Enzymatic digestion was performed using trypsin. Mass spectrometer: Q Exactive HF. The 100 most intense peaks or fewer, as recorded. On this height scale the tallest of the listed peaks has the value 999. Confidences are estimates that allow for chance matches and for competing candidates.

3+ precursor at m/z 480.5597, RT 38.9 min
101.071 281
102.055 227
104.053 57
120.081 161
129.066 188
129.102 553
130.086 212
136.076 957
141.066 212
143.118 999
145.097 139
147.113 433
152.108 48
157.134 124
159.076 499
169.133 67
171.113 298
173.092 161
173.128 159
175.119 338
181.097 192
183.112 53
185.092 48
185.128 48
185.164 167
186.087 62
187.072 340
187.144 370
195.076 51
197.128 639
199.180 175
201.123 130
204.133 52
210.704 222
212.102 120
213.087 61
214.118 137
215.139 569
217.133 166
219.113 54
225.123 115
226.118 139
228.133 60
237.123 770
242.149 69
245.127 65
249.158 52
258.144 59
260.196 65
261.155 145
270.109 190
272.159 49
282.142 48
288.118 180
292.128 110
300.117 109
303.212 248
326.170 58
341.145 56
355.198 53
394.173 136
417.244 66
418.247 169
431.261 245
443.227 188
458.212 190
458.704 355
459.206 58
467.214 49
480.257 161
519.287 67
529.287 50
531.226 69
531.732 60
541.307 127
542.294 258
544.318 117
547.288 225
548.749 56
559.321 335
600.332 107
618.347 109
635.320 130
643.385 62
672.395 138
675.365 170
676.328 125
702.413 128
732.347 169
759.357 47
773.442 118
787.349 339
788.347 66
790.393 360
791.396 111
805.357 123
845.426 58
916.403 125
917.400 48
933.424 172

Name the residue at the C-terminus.
The residue is lysine (K).

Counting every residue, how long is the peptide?
Residues: 11.

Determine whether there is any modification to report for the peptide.
Yes, the peptide is modified: formylation on T6.

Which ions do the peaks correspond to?
101.071 is immonium Q, 102.055 is a1, 129.102 is y1-18, 130.086 is y1-17, 136.076 is immonium Y, 147.113 is y1, 152.108 is y2^2, 215.139 is a2, 225.123 is b2-18, 303.212 is y2, 326.170 is b3-18, 418.247 is y3, 458.212 is y7-18^2, 458.704 is y7-17^2, 459.206 is y7-17^2+i, 467.214 is y7^2, 547.288 is y4, 548.749 is y8^2, 676.328 is y5, 787.349 is y6-18, 788.347 is y6-18+i, 805.357 is y6, 916.403 is y7-17, 917.400 is y7-17+i, 933.424 is y7

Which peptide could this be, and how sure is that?
#1 ELTYQT[Formyl]EEDRK, 90%

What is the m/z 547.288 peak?
Assignment for m/z 547.288: y4, i.e. the last 4 residues (EDRK), charge 1+.

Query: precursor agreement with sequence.
The mass error is -0.2 ppm, as the calculated m/z is 480.5598.

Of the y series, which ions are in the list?
y1, y2, y3, y4, y5, y6, y7 and y8.